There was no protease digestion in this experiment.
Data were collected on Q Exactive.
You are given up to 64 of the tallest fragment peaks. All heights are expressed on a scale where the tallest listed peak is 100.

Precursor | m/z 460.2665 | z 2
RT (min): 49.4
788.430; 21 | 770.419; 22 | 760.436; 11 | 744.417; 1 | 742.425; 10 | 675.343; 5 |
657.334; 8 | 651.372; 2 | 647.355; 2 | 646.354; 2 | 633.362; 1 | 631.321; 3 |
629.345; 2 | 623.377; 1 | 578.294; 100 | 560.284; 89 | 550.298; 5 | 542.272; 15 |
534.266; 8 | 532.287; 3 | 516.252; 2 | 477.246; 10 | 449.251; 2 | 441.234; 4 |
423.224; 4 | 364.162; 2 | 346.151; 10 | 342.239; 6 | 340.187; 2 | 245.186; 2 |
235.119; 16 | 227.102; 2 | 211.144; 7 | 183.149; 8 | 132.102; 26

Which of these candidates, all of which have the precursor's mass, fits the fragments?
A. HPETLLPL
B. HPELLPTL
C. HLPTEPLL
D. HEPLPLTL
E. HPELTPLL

E (HPELTPLL). b and y ion matches: 6 for A, 5 for B, 7 for C, 4 for D and 9 for E.

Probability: 0.99
Peaks accounted for: b5 = 578.29; b5-H2O = 560.28; y1 = 132.10; b7-H2O = 770.42; b7 = 788.43; b2 = 235.12; a7 = 760.44; b3-H2O = 346.15; b4 = 477.25; b6-H2O = 657.33; int. PL-CO = 183.15; int. PL = 211.14; y3 = 342.24; b6 = 675.34; a5 = 550.30; int. PELT = 441.23; a6 = 647.36; int. PEL = 340.19; b3 = 364.16; y2 = 245.19; int. PELTPL = 651.37; a4 = 449.25; int. PE = 227.10